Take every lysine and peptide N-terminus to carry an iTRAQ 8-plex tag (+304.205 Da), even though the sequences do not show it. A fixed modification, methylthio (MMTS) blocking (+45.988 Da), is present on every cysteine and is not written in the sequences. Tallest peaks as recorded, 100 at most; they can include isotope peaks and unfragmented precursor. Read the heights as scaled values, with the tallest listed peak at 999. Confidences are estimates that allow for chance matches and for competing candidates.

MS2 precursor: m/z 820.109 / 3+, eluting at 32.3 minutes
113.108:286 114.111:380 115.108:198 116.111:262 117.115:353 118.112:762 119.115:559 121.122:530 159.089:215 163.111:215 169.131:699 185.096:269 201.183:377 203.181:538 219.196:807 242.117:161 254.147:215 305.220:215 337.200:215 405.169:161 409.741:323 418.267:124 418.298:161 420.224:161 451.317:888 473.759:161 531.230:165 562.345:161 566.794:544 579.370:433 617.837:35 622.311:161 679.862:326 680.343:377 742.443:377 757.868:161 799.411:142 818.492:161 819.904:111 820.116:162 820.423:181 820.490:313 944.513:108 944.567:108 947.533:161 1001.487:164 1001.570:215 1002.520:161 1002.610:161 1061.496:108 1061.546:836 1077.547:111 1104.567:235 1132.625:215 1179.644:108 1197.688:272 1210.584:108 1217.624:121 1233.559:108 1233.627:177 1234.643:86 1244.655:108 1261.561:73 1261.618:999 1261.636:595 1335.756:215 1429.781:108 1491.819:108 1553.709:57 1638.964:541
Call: LREDENAEPVGTTYQK
ID confidence: near certain, 99%
Other candidates: nothing close
Elemental formula: C92[13C]14H172N28[15N]2O36 | Source protein: Drebrin (DBN1, Q16643) | Organism: Homo sapiens | Stretches of unproven order: R2-D4, E5-N6, P9-V10, G11-T13
Peaks accounted for:
451.317  y1
1061.546  b6
118.112  tag reporter
1261.636  b8
119.115  tag reporter
566.794  b7(2+)
121.122  tag reporter
579.370  y2
114.111  tag reporter
742.443  y3
117.115  tag reporter
409.741  b4(2+)
113.108  tag reporter
1197.688  y8
116.111  tag reporter
1001.570  y6
115.108  tag reporter
418.298  b1
562.345  y2-NH3
622.311  b8-H2O(2+)
799.411  b12-H2O(2+)
1179.644  y8-H2O

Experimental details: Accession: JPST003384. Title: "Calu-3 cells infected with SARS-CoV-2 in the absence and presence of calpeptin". The origin of the sample is Homo sapiens. Conditions of this sample: strain: Calu-3; material: cells. The proteins were cleaved with trypsin. The mass spectrometer was TripleTOF 5600.